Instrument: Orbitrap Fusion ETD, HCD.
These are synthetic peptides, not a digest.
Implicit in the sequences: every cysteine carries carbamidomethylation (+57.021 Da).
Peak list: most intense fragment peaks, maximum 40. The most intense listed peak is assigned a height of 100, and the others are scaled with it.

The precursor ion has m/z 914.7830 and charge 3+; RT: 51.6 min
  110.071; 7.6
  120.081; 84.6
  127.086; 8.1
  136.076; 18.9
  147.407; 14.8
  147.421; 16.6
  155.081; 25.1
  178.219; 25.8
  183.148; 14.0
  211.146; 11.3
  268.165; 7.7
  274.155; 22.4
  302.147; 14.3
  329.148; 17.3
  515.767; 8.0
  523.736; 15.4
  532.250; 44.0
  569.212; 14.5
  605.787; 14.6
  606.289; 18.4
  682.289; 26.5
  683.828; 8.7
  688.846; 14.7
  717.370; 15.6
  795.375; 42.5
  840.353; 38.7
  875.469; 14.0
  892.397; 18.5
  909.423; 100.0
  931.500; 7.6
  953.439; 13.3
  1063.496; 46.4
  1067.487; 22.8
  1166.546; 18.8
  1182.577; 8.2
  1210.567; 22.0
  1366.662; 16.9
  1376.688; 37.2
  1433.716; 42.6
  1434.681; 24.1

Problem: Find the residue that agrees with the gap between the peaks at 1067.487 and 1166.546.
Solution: Gap 99.059: valine (V), residue mass 99.068.

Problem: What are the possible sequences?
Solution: MGEHNLLNPGFVGPLVNIHTGDTFY (confidence 99%)

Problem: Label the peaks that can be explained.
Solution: 110.071: immonium H; 120.081: immonium F; 127.086: internal PG-CO; 136.076: immonium Y; 155.081: internal PG; 183.148: internal PL-CO; 211.146: internal PL; 268.165: internal GPL; 302.147: internal PGF; 329.148: y2; 523.736: b10-NH3²⁺; 532.250: b10²⁺; 569.212: b5; 605.787: b11²⁺; 606.289: b11²⁺+i; 682.289: b6; 683.828: b13²⁺; 688.846: y12²⁺; 717.370: y13²⁺; 795.375: b7; 840.353: y7; 892.397: b8-NH3; 909.423: b8; 953.439: y8; 1063.496: b10; 1067.487: y9; 1166.546: y10; 1182.577: a11; 1210.567: b11; 1366.662: b13; 1376.688: y12; 1433.716: y13